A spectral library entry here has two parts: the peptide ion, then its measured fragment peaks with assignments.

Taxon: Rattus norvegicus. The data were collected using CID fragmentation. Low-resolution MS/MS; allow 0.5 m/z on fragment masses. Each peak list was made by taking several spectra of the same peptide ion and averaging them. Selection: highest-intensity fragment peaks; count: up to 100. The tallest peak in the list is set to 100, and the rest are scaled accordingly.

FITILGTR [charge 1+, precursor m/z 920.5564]
261.00 2
299.10 3
301.30 4
310.30 5
316.20 3
318.20 3
328.10 3
329.20 4
333.30 5
344.20 25
345.30 5
362.30 12 b3
363.20 2 b3 isotope
367.10 3
368.20 4
385.30 3
386.30 3
393.30 4
401.30 4
403.30 3
411.20 5
412.20 12
413.40 5
429.30 26 y4-NH3
430.30 9 y4-NH3 isotope
431.20 3
446.30 8 y4
447.30 8
450.20 4
457.10 35 b4-H2O
458.20 7 b4-H2O isotope
463.20 3
469.30 4
475.20 12 b4
476.20 3 b4 isotope
484.10 3
486.30 3
487.20 3
514.20 13
515.30 5
525.30 8
526.30 3
532.40 3
542.50 9
543.40 5
559.40 11 y5
560.40 7
569.70 3
570.30 12 b5-H2O
571.40 5 b5-H2O isotope
582.30 3
588.30 7
589.20 3
597.30 11
598.30 5
599.40 2
600.30 3
615.40 8
616.30 4
625.40 6
627.50 7
628.40 3
633.30 2
642.40 3
643.40 6
644.50 2
660.50 9 y6
710.50 6
711.30 3
728.30 7
729.40 4
746.40 3
756.60 3
773.60 4
791.60 4
814.60 6
815.40 4
840.60 4
841.60 6
842.60 5
843.40 2
858.50 34
859.60 20
860.60 4
867.50 6
868.50 4
874.60 3
876.60 100
877.60 55
878.60 6
879.60 3
884.50 13
885.60 31
886.60 12
887.60 2
901.90 7
902.60 74 precursor-H2O
903.40 95
904.50 29
906.40 3
Probability: 99%

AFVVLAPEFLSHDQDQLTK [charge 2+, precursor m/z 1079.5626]
389.20 3 a4
417.20 3 b4
431.20 2
457.30 3
471.30 2 y4-H2O
472.30 4 y4-NH3
485.30 3
488.20 5
489.30 8 y4
502.30 6 a5
530.20 6 b5
556.30 5
573.40 2 a6
601.30 10 b6
602.30 4 b6 isotope
604.40 2 y5
714.50 3
715.40 4
732.40 10 y6
733.50 3 y6 isotope
779.70 19 y13 2+
780.50 5
806.30 3
815.20 16 y14 2+
816.10 3
824.30 3
826.40 2
847.40 9 y7
848.40 3 y7 isotope
863.30 3
871.60 13 y15 2+
872.50 4
899.40 2
920.90 9 y16 2+
922.10 3
925.30 2
956.80 2
970.70 5
971.70 2
974.40 3 b9
975.40 2 b9 isotope
984.40 9 y8
985.40 4 y8 isotope
997.60 2
1006.50 2
1026.60 5
1027.30 2
1036.50 2
1037.60 2
1043.60 10
1044.60 5
1052.50 3
1053.30 9 y9-H2O
1054.50 4
1057.50 2
1060.60 3
1061.60 5
1062.70 4
1069.40 3 b10-H2O
1184.50 8 y10
1185.40 4 y10 isotope
1197.50 2
1293.60 2 b12-H2O
1310.50 2
1311.60 4 b12
1312.60 2 b12 isotope
1331.60 8 y11
1332.60 6 y11 isotope
1333.70 3
1411.70 2
1412.60 2
1426.60 9 b13
1427.60 6 b13 isotope
1428.60 3
1429.70 2
1460.70 2 y12
1539.60 8 y13-H2O
1540.70 8
1541.70 4
1554.70 2 b14
1557.60 100 y13
1558.60 83 y13 isotope
1559.60 32
1560.70 5
1610.70 2 y14-H2O
1611.70 2
1628.70 20 y14
1629.70 18 y14 isotope
1630.70 7
1669.70 14 b15
1670.60 12 b15 isotope
1671.60 5
1741.80 6 y15
1742.80 6 y15 isotope
1743.80 2
1797.80 3 b16
1798.80 3 b16 isotope
1910.80 4 b17
1911.80 4 b17 isotope
1912.80 2
Probability: 99%